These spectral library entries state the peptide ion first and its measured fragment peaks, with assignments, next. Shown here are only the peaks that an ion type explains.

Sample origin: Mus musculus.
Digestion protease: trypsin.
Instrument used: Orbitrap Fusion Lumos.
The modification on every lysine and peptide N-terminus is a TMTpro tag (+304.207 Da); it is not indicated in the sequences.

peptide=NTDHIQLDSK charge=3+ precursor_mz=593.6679
110.071	57	H immonium
214.154	3	int IQ-CO
242.149	5	int IQ
305.213	9	cleaved tag
377.693	6	b4-H2O++
419.256	5	b1+
451.319	17	y1+
520.303	5	b2+
538.351	25	y2+
635.330	86	b3+
653.376	29	y3+
744.394	31	a4+
754.380	3	b4-H2O+
766.459	22	y4+
772.389	100	b4+
857.478	5	a5+
876.508	4	y5-H2O+
877.496	10	y5-NH3+
885.472	13	b5+
894.518	15	y5+
985.532	2	a6+
1007.606	2	y6+
1013.530	11	b6+
Confidence: almost certain

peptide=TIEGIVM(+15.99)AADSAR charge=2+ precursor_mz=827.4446
175.117	53	y1+
305.213	49	cleaved tag
333.187	100	y3+
406.261	36	b1+
519.345	17	b2+
590.285	14	y6+
648.385	28	b3+
705.406	34	b4+
772.391	16	y8-CH4SO+
790.496	23	a5+
818.489	40	b5+
889.562	24	a6+
917.557	26	b6+
942.497	35	y10-CH4SO+
1071.537	21	y11-CH4SO+
1184.620	24	y12-CH4SO+
1257.698	14	b10-CH4SO+
Confidence: almost certain